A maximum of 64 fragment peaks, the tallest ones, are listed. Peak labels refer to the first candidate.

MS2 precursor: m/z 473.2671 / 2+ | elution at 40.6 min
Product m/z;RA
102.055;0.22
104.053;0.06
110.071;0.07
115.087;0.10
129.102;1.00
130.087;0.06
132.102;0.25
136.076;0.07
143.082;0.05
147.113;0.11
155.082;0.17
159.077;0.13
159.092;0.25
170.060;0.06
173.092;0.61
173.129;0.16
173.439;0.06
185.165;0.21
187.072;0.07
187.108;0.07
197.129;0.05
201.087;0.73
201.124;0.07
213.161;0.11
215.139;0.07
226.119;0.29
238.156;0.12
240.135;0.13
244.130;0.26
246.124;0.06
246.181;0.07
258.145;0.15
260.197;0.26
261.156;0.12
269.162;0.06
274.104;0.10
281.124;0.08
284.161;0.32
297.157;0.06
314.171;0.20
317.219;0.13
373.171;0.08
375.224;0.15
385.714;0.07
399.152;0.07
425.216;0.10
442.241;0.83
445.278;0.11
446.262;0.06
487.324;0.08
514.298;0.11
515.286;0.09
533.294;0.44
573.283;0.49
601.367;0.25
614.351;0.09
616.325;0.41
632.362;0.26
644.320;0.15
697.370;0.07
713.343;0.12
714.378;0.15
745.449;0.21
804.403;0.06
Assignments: y1 (132.102) | y2 (260.197) | y3 (375.224) | y4 (446.262) | y5 (533.294) | y6 (632.362) | y7 (745.449) | b2 (201.087) | b3 (314.171) | y5-H2O (515.286) | y5-H2O^2+ (258.145) | y6-H2O (614.351) | a2 (173.092) | internal SAD (274.104) | internal VSAD (373.171) | immonium E (102.055)
Likeliest peptide: AELVSADKI [0.99]
Chemical formula: C41H72N10O15
Intensity explained: 33%
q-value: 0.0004
Protein match: Nuclear autoantigenic sperm protein (NASP, P49321)
Residues: 13-21
Precursor neutral mass: 944.520 Da
Order not fixed by the main ion series: A1-E2

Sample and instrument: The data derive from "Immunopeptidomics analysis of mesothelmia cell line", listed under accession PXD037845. The specimen is from Homo sapiens. No protease digestion was performed before the peptides were measured. MS instrument: Orbitrap Fusion.